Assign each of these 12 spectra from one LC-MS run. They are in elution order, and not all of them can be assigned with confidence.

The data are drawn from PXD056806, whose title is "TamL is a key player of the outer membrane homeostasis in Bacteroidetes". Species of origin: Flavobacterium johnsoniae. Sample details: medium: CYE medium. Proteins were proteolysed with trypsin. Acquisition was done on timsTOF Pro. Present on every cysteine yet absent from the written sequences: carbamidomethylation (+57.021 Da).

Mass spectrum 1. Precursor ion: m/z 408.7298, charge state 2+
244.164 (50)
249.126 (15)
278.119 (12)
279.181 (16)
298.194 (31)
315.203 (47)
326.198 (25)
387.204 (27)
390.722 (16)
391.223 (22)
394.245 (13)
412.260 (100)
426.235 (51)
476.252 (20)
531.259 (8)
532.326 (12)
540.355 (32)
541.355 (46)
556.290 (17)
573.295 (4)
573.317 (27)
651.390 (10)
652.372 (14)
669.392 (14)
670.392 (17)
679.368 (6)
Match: FEKPAPK, probability 90%
Elemental formula: C39H61N9O10
Precursor neutral mass: 815.445 Da
Assignments: 244.16: y2, 249.13: a2, 315.20: y3, 326.20: y6-H2O++, 387.20: b3-H2O, 394.25: y4-H2O, 412.26: y4, 426.24: internal-EKPA, 540.36: y5, 573.30: b5, 651.39: y6-H2O, 652.37: y6-NH3, 669.39: y6

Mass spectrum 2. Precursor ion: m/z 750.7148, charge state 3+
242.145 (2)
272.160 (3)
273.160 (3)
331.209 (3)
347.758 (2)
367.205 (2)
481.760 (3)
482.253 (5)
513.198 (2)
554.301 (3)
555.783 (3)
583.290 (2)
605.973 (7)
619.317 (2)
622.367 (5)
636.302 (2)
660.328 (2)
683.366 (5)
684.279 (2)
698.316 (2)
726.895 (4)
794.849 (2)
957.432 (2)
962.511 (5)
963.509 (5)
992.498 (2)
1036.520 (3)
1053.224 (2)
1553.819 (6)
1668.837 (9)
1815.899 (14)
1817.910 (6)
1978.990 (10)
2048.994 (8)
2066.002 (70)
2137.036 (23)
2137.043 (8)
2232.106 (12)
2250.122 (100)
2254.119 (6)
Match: LASYFDTSKQFPNEYKGVR, probability 50%; IASYFDTSKQFPNEYKGVR, probability 50%
Mass alone cannot separate the I and L versions.
Precursor neutral mass: 2249.123 Da
Assignments (best match): 272.16: b3, 331.21: y3, 367.21: y6-H2O++, 481.76: y8++, 513.20: internal-SYFD, 619.32: y10++, 622.37: y5, 636.30: b11-NH3++, 660.33: y16+++, 683.37: y11++, 726.90: y12++, 962.51: y8, 963.51: y8 isotope, 1553.82: y13, 1668.84: y14, 1815.90: y15, 1978.99: y16, 2048.99: y17-NH3, 2066.00: y17, 2137.04: y18, 2250.12: prec

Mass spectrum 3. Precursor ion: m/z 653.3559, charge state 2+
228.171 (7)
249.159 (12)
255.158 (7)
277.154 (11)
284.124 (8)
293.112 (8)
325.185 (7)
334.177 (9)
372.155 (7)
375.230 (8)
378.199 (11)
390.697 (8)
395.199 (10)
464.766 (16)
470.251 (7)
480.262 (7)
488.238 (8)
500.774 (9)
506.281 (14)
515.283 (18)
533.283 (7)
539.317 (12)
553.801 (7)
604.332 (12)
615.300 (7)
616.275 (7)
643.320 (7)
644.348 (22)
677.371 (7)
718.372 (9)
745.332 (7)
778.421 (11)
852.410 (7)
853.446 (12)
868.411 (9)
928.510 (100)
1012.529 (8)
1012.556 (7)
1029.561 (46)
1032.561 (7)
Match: YLTPLNIETNK, probability 90%
Elemental formula: C59H96N14O19
Precursor neutral mass: 1304.697 Da
Assignments: 249.16: a2, 277.15: b2, 325.19: internal-PLN, 378.20: b3, 464.77: y8++, 506.28: y9-H2O++, 515.28: y9++, 604.33: y5, 644.35: prec-H2O++, 718.37: y6, 928.51: y8, 1012.53: y9-NH3, 1029.56: y9

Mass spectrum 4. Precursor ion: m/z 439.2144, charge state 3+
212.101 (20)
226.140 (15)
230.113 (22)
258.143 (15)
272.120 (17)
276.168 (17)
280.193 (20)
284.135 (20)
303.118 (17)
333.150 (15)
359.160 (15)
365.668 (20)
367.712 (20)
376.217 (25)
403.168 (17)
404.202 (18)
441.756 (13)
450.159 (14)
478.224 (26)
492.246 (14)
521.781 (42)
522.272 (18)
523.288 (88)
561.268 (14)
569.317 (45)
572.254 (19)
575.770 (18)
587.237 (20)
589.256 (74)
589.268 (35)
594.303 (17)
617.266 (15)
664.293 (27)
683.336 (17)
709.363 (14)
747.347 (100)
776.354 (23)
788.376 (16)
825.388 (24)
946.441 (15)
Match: ESFKDWFTQK, probability 90%
Elemental formula: C62H86N14O18
Precursor neutral mass: 1314.621 Da
Assignments: 258.14: y2-NH3, 376.22: y3, 492.25: b4, 523.29: y4, 589.26: b5-H2O, 709.36: y5

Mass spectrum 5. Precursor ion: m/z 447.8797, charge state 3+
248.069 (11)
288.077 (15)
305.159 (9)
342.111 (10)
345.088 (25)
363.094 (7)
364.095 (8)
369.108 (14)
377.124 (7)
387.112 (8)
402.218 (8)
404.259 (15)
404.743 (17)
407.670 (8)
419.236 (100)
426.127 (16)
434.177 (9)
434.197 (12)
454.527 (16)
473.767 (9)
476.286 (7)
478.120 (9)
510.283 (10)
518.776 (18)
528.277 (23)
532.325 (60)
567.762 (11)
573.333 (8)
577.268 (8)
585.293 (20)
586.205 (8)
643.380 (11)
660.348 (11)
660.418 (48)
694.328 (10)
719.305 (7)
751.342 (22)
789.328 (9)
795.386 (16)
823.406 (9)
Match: GDDCSFKLPFR, probability 99%
Elemental formula: C59H88N16O18S
Precursor neutral mass: 1340.617 Da
Assignments: 248.07: internal-CS, 288.08: b3, 305.16: y2-NH3, 345.09: internal-DCS-H2O, 363.09: internal-DCS, 402.22: y3-NH3, 419.24: y3, 476.29: internal-SFKL, 478.12: internal-DDCS, 518.78: y8-H2O++, 532.33: y4, 585.29: y9++, 643.38: y5-NH3, 660.42: y5

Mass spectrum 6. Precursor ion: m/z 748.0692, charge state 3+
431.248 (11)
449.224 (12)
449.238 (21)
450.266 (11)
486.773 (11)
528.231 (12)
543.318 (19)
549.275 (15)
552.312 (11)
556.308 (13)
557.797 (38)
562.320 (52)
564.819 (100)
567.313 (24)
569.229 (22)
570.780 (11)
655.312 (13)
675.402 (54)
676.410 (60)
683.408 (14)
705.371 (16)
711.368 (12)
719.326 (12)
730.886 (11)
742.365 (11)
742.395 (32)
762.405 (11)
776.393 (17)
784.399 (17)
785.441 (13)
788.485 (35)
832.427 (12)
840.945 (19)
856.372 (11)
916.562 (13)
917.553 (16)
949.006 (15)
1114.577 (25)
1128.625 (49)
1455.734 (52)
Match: IKVSDLETNNPDQILITNSK, probability 90%
Elemental formula: C96H164N26O35
Precursor neutral mass: 2241.186 Da
Assignments: 449.24: y4, 450.27: y8-NH3++, 543.32: b5, 549.28: b10-NH3++, 556.31: y10-NH3++, 557.80: b10++, 562.32: y5, 564.82: y10++, 567.31: internal-PDQIL, 655.31: b12-NH3++, 675.40: y6, 742.40: prec-NH3+++, 784.40: b14++, 785.44: b7, 788.49: y7, 832.43: b15-NH3++, 840.95: b15++, 916.56: y8, 1114.58: b10, 1128.63: y10

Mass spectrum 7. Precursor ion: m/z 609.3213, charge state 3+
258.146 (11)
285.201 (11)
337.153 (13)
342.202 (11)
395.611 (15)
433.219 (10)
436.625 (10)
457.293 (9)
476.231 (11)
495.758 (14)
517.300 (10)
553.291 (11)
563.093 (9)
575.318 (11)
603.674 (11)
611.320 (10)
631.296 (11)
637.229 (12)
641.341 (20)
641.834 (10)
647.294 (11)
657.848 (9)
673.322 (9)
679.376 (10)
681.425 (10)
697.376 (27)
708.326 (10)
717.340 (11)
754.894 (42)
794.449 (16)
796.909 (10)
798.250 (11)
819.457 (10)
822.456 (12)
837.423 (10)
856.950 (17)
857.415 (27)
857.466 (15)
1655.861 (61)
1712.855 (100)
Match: IGFDLMLNENKYIQK, probability 90%
Elemental formula: C83H132N20O24S
Precursor neutral mass: 1824.942 Da
Assignments: 258.15: y2-NH3, 575.32: y9++, 697.38: y11++, 754.89: y12++, 856.95: y14++, 1655.86: y13, 1712.86: y14

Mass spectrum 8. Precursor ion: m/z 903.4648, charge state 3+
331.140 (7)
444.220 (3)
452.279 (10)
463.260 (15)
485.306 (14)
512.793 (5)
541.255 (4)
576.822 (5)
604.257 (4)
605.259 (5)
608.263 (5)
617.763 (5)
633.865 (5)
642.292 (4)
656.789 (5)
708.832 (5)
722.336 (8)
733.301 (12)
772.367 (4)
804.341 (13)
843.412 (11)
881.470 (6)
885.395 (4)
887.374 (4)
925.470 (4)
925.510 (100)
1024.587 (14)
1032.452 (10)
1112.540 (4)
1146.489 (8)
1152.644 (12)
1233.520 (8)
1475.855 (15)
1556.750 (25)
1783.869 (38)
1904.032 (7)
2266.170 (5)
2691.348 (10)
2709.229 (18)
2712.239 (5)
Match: MAQICEAVENSPLIQVPQNTPQIK, probability 99%
Elemental formula: C116H194N32O38S2
Precursor neutral mass: 2707.373 Da
Assignments: 331.14: b3, 444.22: b4, 463.26: y8++, 485.31: y4, 512.79: y9++, 576.82: y10++, 604.26: b5, 733.30: b6, 804.34: b7, 885.40: b8-H2O, 925.51: y8, 1024.59: y9, 1032.45: b9, 1146.49: b10, 1152.64: y10, 1233.52: b11, 1475.86: y13, 1556.75: b14, 1783.87: b16

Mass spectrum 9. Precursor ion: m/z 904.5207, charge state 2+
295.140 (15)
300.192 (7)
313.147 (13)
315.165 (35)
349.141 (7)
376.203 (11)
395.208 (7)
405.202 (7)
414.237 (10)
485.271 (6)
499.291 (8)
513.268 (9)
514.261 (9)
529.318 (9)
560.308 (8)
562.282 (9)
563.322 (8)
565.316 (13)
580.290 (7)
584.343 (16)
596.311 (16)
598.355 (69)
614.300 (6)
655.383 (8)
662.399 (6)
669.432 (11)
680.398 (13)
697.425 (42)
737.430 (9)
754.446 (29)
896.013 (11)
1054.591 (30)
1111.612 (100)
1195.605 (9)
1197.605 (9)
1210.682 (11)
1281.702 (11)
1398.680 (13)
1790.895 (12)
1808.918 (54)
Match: SNIVLAVGPGLNIDQAVK, probability 90%
Elemental formula: C80H138N22O25
Precursor neutral mass: 1807.027 Da
Assignments: 300.19: y3-NH3, 315.17: b3, 414.24: b4, 560.31: y5, 598.36: b6, 655.38: y6-H2O, 669.43: a7, 680.40: b7-NH3, 697.43: b7, 737.43: b8-NH3, 754.45: b8, 896.01: prec-NH3++, 1054.59: y10, 1111.61: y11, 1210.68: y12, 1281.70: y13

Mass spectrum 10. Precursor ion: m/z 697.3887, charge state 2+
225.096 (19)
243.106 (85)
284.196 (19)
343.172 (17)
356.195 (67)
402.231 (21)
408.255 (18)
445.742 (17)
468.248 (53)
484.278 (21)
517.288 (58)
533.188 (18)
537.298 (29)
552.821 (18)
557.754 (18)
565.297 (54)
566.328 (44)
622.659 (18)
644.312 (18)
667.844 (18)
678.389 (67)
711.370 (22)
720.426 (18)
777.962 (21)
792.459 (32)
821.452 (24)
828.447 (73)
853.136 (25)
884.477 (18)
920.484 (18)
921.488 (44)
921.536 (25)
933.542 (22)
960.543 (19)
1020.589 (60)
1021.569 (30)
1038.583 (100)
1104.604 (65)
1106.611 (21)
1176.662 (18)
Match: NQIPLPQEIAATV, probability 90%
Elemental formula: C62H104N16O20
Precursor neutral mass: 1392.763 Da
Assignments: 225.10: b2-H2O, 243.11: b2, 356.20: b3, 468.25: internal-LPQE, 565.30: internal-PLPQE, 566.33: b5, 828.45: y8, 920.48: b8, 1038.58: y10, 1104.60: b10

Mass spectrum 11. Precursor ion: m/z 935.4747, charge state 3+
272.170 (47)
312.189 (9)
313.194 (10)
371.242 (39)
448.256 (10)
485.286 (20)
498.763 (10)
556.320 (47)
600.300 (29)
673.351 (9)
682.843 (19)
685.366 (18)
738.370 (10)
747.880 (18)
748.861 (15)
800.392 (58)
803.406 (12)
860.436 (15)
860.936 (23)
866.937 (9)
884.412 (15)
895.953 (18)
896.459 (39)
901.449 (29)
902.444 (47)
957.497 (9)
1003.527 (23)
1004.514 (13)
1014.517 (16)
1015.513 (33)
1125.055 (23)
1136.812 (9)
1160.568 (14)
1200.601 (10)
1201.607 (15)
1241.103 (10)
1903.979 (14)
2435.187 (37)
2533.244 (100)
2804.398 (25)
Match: KFATPIFDGASLDEINALTDEANVPR, probability 90%
Elemental formula: C124H194N32O42
Precursor neutral mass: 2803.402 Da
Assignments: 272.17: y2, 371.24: y3, 448.26: b4, 485.29: y4, 498.76: y9-H2O++, 556.32: y5, 600.30: y11++, 673.35: b13-H2O++, 685.37: y6, 738.37: b14-NH3++, 800.39: y7, 803.41: b15++, 860.44: b16++, 860.94: b16++ isotope, 884.41: y8-NH3, 895.95: b17++, 896.46: b17++ isotope, 901.45: y8, 1014.52: y9, 1125.06: b21++, 1160.57: b22++, 1903.98: b18, 2533.24: b24, 2804.40: prec

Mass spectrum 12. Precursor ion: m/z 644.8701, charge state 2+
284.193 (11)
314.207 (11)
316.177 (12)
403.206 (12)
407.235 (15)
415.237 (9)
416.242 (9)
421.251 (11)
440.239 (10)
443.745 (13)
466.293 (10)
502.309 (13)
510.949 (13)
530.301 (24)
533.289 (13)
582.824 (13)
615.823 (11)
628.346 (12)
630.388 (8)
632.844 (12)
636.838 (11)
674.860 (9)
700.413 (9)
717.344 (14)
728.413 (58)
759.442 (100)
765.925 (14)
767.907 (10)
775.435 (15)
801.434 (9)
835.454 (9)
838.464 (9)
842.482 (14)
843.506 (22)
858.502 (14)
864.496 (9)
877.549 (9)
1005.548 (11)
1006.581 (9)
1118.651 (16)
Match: GILM(+15.99)VPMGLTLK, probability 90%
Elemental formula: C58H105N13O15S2
Precursor neutral mass: 1287.726 Da
Assignments: 284.19: b3, 421.25: y8-NH3++, 502.31: a5, 530.30: b5, 759.44: y7, 858.50: y8, 864.50: b9-CH4SO, 1005.55: y9, 1118.65: y10